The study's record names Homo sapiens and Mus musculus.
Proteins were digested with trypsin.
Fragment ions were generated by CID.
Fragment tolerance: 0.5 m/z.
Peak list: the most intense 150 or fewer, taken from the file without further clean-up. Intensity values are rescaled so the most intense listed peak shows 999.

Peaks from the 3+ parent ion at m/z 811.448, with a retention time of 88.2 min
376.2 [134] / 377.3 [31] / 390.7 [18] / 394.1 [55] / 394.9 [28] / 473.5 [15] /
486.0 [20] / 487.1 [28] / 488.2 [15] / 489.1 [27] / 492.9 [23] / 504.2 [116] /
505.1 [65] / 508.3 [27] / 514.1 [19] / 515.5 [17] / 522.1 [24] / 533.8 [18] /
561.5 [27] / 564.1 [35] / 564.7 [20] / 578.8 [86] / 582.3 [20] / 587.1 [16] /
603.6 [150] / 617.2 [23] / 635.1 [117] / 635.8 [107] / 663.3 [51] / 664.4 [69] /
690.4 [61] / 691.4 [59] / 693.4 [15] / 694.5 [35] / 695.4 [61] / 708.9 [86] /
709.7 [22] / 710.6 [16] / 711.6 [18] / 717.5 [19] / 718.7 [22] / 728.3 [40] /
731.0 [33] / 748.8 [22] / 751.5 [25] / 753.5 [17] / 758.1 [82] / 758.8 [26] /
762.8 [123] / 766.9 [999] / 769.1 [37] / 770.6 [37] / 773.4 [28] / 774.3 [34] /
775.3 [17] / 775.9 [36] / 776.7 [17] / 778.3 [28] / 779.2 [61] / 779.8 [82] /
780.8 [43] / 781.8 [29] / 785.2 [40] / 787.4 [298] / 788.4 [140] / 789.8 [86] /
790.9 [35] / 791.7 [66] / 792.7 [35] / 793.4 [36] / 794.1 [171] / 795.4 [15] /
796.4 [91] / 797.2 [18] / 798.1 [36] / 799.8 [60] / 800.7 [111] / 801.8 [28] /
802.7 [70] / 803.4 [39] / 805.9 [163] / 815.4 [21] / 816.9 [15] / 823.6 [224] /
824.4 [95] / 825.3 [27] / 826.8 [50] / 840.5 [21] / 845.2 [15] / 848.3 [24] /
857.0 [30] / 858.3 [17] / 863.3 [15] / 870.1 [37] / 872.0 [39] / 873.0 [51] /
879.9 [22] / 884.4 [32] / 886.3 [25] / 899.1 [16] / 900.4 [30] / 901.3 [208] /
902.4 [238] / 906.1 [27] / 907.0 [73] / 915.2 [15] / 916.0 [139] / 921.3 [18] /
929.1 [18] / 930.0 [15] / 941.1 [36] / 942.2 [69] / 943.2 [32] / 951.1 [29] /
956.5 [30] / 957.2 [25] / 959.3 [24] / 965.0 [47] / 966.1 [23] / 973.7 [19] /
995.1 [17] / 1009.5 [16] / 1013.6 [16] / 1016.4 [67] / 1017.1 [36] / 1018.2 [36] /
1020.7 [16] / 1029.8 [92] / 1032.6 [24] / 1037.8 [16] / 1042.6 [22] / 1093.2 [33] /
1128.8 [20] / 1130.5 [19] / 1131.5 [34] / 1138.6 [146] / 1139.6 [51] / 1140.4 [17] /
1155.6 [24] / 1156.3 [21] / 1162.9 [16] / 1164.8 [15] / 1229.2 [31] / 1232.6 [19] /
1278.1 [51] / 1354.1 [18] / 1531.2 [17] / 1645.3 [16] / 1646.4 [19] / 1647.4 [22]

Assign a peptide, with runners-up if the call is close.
{"(+229.16)-QRPVSSTGINFDNPSVQK(+229.16)": "high, 99%"}

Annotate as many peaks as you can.
y1 (376.2) | y2 (504.2) | y4 (690.4) | y5 (787.4) | y7 (1016.4) | b8 (1042.6) | b9 (1155.6) | b9²⁺ (578.8) | b10²⁺ (635.1) | b11²⁺ (708.9) | b13²⁺ (823.6) | b14²⁺ (872.0) | b15²⁺ (916.0) | b16²⁺ (965.0) | y15-H2O²⁺ (902.4) | b9-NH3 (1138.6) | y1+i (377.3) | y5+i (788.4) | b9-NH3+i (1139.6)

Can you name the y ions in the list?
y1, y2, y4, y5 and y7.

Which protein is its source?
Nuclear receptor coactivator 5 (NCOA5, Q9HCD5, Homo sapiens), residues 525 to 542 (other genes whose proteins hold it: 1).

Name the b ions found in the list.
b8, b9, b10, b11, b13, b14, b15 and b16.